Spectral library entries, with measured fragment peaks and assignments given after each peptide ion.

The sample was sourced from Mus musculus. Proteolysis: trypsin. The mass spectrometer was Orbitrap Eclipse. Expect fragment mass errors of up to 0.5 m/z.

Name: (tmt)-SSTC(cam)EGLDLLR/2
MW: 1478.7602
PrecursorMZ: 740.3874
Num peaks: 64
201.07 38
227.19 65
228.19 29
229.13 79
230.12 572
231.16 33
248.14 29
271.20 177 y2-NH3+
286.08 134
288.27 90 y2+
289.22 83
317.15 185 b1+
342.24 36
347.07 51
376.15 108 a2+
384.21 76 y3-NH3+
397.41 85
401.28 934 y3+
402.38 53 y3+ isotope
404.25 144 b2+
411.26 56
426.12 90
477.25 35 a3+
482.58 37
499.21 57 y4-NH3+
505.27 195 b3+
516.32 83 y4+
574.29 67
575.35 74
593.15 31
637.40 100 a4+
665.31 151 b4+
686.57 340 y6+
695.06 36
718.56 77
731.41 112 prec-H2O++
766.34 146 a5+
794.48 251 b5+
807.36 28
815.43 56 y7+
851.44 418 b6+
936.47 102 a7+
963.41 29
964.44 138 b7+
975.54 107 y8+
1007.60 67
1032.58 29
1035.70 39
1061.42 73 b8-H2O+
1076.53 90 y9+
1079.46 999 b8+
1080.31 115 b8+ isotope
1163.56 153 y10+
1164.60 30
1192.67 89 b9+
1250.65 164
1304.58 118
1305.73 146 b10+
1321.61 149
1322.65 375
1323.52 212
1324.55 256
1325.58 308
1326.58 47
Est. probability: 99%

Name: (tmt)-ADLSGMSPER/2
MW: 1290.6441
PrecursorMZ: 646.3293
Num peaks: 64
201.15 41
226.15 65
227.15 297
230.24 709
231.02 38
244.17 135
248.26 72
269.12 145
273.27 229 a1+
286.19 76 y2-H2O+
301.25 236 b1+
303.17 458
304.17 74 y2+
341.27 91
344.31 86
366.22 145
384.20 697 y3-NH3+
401.31 233 y3+
416.25 992 b2+
417.15 48 b2+ isotope
446.12 50
453.28 44
454.29 70
471.43 186
488.18 91 y4+
501.22 63 a3+
507.24 54
529.41 228 b3+
535.24 96
588.44 65 a4+
616.40 287 b4+
620.11 136
631.32 182
637.40 199 prec-H2O++
648.35 204
673.41 757 b5+
676.39 120 y6+
747.32 59
763.36 248 y7+
776.42 267 a6+
804.38 524 b6+
805.04 62
807.10 39
846.39 91
858.48 67 y8-H2O+
863.49 238 a7+
873.47 184 b7-H2O+
874.44 68 b7-H2O+ isotope
876.42 926 y8+
877.29 92 y8+ isotope
891.53 620 b7+
974.39 51 y9-NH3+
989.45 313
990.29 74
991.49 409 y9+
1062.48 221
1063.50 45
1116.49 121
1117.55 340 b9+
1133.59 409
1134.52 999
1135.53 371
1136.53 554
1137.55 759
Est. probability: 99%

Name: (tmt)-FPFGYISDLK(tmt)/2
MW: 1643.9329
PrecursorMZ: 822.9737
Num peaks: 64
217.13 95
222.20 17
229.24 71
230.18 999
231.16 18
245.13 53
302.08 117
316.02 27
332.16 25
349.21 382 a1+
349.99 23
368.23 21
376.30 220 y1+
377.24 396 b1+
378.23 48 b1+ isotope
430.25 19
437.26 119
438.15 21
465.32 77
474.35 42 b2+
488.81 18
489.42 344 y2+
490.20 26
490.81 18
507.26 20
517.21 19
550.27 32
552.20 15
578.28 32
593.52 28 a3+
604.30 51
621.37 57 b3+
626.51 14
627.32 14
634.87 43 y9++
678.34 69 b4+
691.39 197 y4+
692.23 17 y4+ isotope
708.44 27
780.30 54
781.17 17
804.48 88 y5+
813.47 62 a5+
814.15 22 prec-H2O++
841.55 73 b5+
844.51 21
845.40 17
893.58 14
954.48 48 b6+
967.61 52 y6+
1024.60 90 y7+
1025.58 24 y7+ isotope
1041.61 27 b7+
1093.94 19
1111.60 22
1112.56 28
1156.62 89 b8+
1157.64 18 b8+ isotope
1171.65 54 y8+
1181.64 17
1250.72 33 y9-H2O+
1252.24 18
1268.71 317 y9+
1269.85 68 y9+ isotope
Est. probability: 99%

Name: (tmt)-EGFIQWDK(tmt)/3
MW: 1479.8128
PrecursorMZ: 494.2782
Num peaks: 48
230.19 184
231.16 13
242.08 15
269.14 20
270.20 59
280.13 18
285.14 23
287.15 13
298.16 28
330.87 165
359.30 72
360.23 10
375.30 21
376.34 491 y1+
377.31 58 y1+ isotope
388.30 18
394.35 80
415.18 13
416.26 286 b2+
417.29 29 b2+ isotope
466.32 10
473.30 17
474.21 10
490.53 28
491.34 492 y2+
535.31 431 a3+
536.43 71
546.28 11
562.62 87
563.37 999 b3+
564.38 185 b3+ isotope
565.39 17
648.47 135 a4+
649.54 26
660.36 20
675.66 31
676.43 317 b4+
677.40 522 y3+
678.46 114 y3+ isotope
693.50 57
776.43 43
777.52 14
787.42 11
788.39 130
789.45 59
804.46 189 b5+
805.45 88
806.39 23
Est. probability: 99%

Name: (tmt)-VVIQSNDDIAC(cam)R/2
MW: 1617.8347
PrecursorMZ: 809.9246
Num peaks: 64
229.10 99
230.24 999
232.14 57
248.27 64
300.13 72
301.29 517 a1+
317.37 56
318.15 251 y2-NH3+
328.37 105
329.33 687 b1+
335.11 89 y2+
344.92 64
389.10 125 y3-NH3+
397.35 61
400.34 71 a2+
406.21 129 y3+
415.10 80
427.38 65
428.37 420 b2+
432.16 161 y7++
484.32 55
513.40 153 a3+
519.28 692 y4+
521.14 55
540.10 78
541.60 384 b3+
542.79 69 b3+ isotope
558.85 75
617.21 87 y5-NH3+
634.35 348 y5+
641.38 64 a4+
652.49 47 b4-NH3+
669.36 189 b4+
671.10 40
694.50 43
729.72 40
738.15 53
749.51 73
762.81 56
772.29 82
799.29 150
800.71 72
801.61 67
821.43 53
840.57 57
846.37 45 y7-NH3+
870.52 46 b6+
939.31 40
945.32 39
950.27 50
966.29 45
985.56 76 b7+
1043.38 57
1060.37 84 y9-H2O+
1061.67 47
1100.60 245 b8+
1101.84 63
1151.51 40
1160.78 75
1191.49 220 y10+
1213.65 80 b9+
1284.71 50 b10+
1290.58 397 y11+
1390.55 45
Est. probability: 99%